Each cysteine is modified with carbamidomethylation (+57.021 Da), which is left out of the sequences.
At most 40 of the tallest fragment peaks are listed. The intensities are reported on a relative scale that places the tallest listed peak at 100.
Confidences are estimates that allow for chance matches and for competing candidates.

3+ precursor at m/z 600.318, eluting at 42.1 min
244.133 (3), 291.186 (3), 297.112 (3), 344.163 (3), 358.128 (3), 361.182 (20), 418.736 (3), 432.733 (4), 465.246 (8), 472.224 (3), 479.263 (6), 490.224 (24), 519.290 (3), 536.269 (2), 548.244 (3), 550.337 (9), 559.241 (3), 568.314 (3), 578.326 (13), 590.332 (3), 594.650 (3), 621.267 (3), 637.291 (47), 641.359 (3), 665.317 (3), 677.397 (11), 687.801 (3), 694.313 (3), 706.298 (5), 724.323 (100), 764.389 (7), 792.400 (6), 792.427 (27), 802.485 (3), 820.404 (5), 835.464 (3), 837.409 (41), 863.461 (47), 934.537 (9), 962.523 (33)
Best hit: VVEHLVDAVLSFEGER 99%
Modified residues: none
Calculated mass: 1797.9261 Da
Explained intensity: 83%
Backbone bonds with an ion: 10 of 15
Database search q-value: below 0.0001
From protein: DNA repair protein RadA (radA, A0A0H3C7A4)
Order taken from the database: V1-H4, G14-R16
Identified fragments: 361.182 (y(3)), 465.246 (b(4)), 479.263 (VEHL internal), 490.224 (y(4)), 550.337 (a(5)), 578.326 (b(5)), 637.291 (y(5)), 677.397 (b(6)), 724.323 (y(6)), 792.427 (b(7)), 835.464 (a(8)), 837.409 (y(7)), 863.461 (b(8)), 934.537 (a(9)), 962.523 (b(9))

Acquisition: The sample was obtained from Caulobacter vibrioides NA1000. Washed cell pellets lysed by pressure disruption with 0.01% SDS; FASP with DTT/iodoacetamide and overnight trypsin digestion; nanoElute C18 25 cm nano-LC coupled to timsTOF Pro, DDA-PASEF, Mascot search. Sample details: strain: NA1000; material: whole cells. Digestion enzyme: trypsin. The instrument was timsTOF Pro.